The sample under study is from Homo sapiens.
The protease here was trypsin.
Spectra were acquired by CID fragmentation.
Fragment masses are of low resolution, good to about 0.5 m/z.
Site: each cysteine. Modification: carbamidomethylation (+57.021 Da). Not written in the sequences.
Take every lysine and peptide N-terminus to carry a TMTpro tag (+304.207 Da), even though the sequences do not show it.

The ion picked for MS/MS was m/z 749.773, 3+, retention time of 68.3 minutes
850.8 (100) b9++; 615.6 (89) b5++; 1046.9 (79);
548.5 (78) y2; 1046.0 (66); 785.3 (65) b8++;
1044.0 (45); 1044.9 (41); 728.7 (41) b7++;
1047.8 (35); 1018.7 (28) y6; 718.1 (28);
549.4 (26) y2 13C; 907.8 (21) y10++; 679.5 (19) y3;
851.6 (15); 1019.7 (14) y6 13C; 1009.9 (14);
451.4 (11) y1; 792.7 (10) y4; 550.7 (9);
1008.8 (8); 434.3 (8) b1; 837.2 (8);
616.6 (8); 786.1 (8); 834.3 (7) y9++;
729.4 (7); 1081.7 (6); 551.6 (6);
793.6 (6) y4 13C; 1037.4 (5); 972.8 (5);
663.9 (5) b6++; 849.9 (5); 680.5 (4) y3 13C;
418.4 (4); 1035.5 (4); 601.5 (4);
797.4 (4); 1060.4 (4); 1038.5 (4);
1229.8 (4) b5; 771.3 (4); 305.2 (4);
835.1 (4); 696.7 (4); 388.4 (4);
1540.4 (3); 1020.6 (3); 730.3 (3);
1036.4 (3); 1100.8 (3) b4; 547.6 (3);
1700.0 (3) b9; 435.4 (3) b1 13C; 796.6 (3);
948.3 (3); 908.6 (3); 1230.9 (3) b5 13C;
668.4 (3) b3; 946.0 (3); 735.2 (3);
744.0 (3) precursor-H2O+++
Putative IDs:
1) EFSKEPELMPK 0.99
Formula: C84[13C]21H170N16[15N]6O28S
Monoisotopic mass: 2246.2802 Da
Bond coverage: 10 of 10
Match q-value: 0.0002
Source protein: Inner centromere protein (INCENP, Q9NQS7)